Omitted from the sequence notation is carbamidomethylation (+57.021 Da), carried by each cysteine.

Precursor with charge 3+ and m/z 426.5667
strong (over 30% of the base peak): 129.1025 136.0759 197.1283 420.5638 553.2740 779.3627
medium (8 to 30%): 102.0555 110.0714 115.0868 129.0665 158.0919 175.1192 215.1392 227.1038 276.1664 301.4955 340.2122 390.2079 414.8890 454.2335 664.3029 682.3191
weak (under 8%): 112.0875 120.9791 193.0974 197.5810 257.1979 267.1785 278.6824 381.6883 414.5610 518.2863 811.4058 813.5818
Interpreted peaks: a1 = 102.0555; immonium R-NH3 = 112.0875; immonium Y = 136.0759; y1-NH3 = 158.0919; y1 = 175.1192; a2 = 215.1392; internal-PE = 227.1038; internal-KK = 257.1979; y2 = 276.1664; y3 = 390.2079; prec-H2O^3 = 420.5638; y7^2 = 454.2335; y8^2 = 518.2863; y4 = 553.2740; y5-H2O = 664.3029; y5 = 682.3191; y6 = 779.3627
Peptide call: EIKKPEYNTR
Reliability: near certain
Modifications: none
Formula: C56H92N16O18
Error: +0.6 ppm
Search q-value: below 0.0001

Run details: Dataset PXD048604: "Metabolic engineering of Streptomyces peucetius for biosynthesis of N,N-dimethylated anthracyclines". The origin of the sample is Streptomyces peucetius subsp. caesius. Biomass lysed in SDS buffer, chloroform-methanol precipitation, RapiGest, DTT/iodoacetamide, trypsin digestion, StageTip C18 desalting; nanoLC (HSS T3 C18) on Q Exactive HF, positive DDA, MaxQuant LFQ. The proteins underwent trypsin digestion. Instrument = Q Exactive HF; fragmentation = HCD.